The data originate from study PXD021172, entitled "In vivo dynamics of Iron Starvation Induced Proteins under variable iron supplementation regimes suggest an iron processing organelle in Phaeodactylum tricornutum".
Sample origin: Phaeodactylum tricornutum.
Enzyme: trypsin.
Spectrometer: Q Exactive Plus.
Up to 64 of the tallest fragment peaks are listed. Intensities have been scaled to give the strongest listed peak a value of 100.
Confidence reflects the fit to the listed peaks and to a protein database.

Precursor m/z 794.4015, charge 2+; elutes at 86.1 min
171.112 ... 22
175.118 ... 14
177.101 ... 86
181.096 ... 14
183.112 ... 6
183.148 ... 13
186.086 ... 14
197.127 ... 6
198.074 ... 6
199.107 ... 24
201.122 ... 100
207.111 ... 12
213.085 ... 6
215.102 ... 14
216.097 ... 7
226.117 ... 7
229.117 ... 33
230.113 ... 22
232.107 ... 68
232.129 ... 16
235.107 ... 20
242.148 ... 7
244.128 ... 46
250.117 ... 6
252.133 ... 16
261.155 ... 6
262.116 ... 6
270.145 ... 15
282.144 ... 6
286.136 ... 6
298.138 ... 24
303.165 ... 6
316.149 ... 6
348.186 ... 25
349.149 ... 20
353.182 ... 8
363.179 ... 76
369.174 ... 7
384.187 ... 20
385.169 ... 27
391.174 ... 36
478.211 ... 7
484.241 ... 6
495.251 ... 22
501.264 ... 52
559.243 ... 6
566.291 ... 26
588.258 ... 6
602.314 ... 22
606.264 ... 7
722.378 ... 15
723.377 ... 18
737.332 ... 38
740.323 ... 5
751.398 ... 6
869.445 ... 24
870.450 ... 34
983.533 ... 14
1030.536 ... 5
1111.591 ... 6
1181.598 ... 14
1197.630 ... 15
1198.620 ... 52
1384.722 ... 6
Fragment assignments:
ion	m/z
a1	177.10
y2-NH3	244.13
y2	261.16
y3	348.19
int. FSN	349.15
y7-NH3++	353.18
a2	363.18
b2	391.17
b3	478.21
y4	495.25
y5	566.29
b4-H2O	588.26
b4	606.26
y7	722.38
y8	869.45
y11	1197.63
Suggested sequence: [Carbamidomethyl]-FWSQIFGVAFSNK (75%)